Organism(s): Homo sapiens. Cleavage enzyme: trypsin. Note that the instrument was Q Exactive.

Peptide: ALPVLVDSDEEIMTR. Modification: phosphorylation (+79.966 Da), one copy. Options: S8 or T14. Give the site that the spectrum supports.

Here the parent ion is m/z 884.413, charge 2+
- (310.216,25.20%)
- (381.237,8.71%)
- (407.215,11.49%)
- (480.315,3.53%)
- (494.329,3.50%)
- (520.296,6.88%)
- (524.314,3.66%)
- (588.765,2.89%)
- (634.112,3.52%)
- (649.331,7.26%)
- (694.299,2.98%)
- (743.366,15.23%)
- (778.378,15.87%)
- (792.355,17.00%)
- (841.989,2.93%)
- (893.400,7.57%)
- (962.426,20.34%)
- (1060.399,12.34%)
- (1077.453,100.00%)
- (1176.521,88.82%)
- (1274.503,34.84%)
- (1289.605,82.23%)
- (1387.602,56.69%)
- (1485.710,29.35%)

S8 accounts for y5 at 649.331, y6 at 778.378 and y7 at 893.400, which T14 cannot do. Modified at S8: ALPVLVDS[Phospho]DEEIMTR.

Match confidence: 99%
Ions assigned:
int LPV 310.216
b5 494.329
y4 520.296
y10-H3PO4 2+ 588.765
y5 649.331
y11 2+ 694.299
y13-H3PO4 2+ 743.366
y6 778.378
y13 2+ 792.355
y7 893.400
y8-H3PO4 962.426
y8 1060.399
y9-H3PO4 1077.453
y10-H3PO4 1176.521
y10 1274.503
y11-H3PO4 1289.605
y11 1387.602
y13-H3PO4 1485.710